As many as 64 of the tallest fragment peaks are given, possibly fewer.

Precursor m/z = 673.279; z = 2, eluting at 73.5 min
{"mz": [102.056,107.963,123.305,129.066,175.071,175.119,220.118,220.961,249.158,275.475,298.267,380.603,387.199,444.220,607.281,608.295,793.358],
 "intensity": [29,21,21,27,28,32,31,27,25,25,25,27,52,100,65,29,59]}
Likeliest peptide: SSSGSM(+15.99)WYGPDR
Conf.: firm, 99%
Alternatives: none
Molecular formula: C56H80N16O21S | Matched intensity: 54% | Species: Physcomitrium patens
Fragment ions:
y4 444.220
y5 607.281
y6 793.358
y3 387.199
y1 175.119
b2 175.071

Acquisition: The analysed material came from Physcomitrium patens. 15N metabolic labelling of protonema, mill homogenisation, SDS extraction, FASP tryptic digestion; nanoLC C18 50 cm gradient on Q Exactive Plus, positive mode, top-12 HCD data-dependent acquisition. The digestion used trypsin. Ion dissociation was performed by HCD.